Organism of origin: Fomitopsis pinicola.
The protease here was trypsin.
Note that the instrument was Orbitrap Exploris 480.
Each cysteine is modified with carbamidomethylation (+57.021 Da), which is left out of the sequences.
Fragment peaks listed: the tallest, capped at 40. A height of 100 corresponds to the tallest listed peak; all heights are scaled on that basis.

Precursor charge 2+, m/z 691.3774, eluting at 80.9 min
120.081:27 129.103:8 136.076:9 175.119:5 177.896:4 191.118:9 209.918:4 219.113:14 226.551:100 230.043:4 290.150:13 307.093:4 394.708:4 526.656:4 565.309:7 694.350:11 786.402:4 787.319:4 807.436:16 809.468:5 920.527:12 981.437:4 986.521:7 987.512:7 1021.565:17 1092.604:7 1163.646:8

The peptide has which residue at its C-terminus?
R, arginine.

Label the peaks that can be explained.
175.119 -> y1 +R, 565.309 -> y5, 694.350 -> y6 +E, 807.436 -> y7 +L, 920.527 -> y8 +I, 1021.565 -> y9 +T, 1092.604 -> y10 +A, 1163.646 -> y11 +A, 219.113 -> b2 +FA, 290.150 -> b3 +A, 191.118 -> a2, 120.081 -> immonium F, 136.076 -> immonium Y

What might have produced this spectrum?
FAAATILEIGYGR
How sure: 0.99

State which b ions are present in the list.
b2 and b3.

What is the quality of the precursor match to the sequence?
The calculated value is m/z 691.3774, and the resulting error is +0.1 ppm.